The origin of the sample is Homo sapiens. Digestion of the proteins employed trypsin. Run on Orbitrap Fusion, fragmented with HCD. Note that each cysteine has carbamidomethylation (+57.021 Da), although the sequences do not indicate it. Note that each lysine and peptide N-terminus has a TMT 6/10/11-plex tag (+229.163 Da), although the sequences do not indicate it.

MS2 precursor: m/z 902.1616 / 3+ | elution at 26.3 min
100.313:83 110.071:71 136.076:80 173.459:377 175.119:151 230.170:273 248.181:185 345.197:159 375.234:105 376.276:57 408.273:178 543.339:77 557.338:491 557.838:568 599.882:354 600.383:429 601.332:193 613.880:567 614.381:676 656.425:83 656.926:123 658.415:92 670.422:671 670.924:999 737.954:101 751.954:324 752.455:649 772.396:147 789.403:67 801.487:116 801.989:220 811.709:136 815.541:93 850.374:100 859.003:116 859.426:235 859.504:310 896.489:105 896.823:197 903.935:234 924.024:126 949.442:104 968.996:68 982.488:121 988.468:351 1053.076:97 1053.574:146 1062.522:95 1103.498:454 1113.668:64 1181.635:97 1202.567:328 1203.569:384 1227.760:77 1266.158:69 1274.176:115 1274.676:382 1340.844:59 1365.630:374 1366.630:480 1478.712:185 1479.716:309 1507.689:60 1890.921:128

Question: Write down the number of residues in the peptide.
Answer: 20 residues.

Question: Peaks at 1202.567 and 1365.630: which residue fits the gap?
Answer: The match is tyrosine (Y): gap 163.063, residue mass 163.063.

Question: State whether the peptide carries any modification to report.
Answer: No.

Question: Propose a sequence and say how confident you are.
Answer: DLKPSNILYVDESGNPESIR
Match probability: 99%

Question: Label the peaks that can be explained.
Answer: 175.119 y1 | 375.234 y3 | 601.332 y5 | 772.396 y7 | 859.426 y8 | 988.468 y9 | 1103.498 y10 | 1202.567 y11 | 1365.630 y12 | 1478.712 y13 | 345.197 b1 | 815.541 b3 | 408.273 b3++ | 1113.668 b6 | 557.338 b6++ | 613.880 b7++ | 670.422 b8++ | 751.954 b9++ | 801.487 b10++ | 859.003 b11++ | 896.489 p-NH3+++ | 136.076 imm Y | 230.170 tag ion | 557.838 b6++ iso1 | 614.381 b7++ iso1 | 670.924 b8++ iso1 | 801.989 b10++ iso1 | 896.823 p-NH3+++ iso1 | 1203.569 y11 iso1 | 1366.630 y12 iso1 | 1479.716 y13 iso1

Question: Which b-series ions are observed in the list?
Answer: b1, b3, b6, b7, b8, b9, b10 and b11.

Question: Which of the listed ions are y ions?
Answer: y1, y3, y5, y7, y8, y9, y10, y11, y12 and y13.

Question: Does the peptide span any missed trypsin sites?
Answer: It has none.

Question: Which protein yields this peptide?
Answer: Ribosomal protein S6 kinase alpha-3 (RPS6KA3, P51812), residues 539 to 558.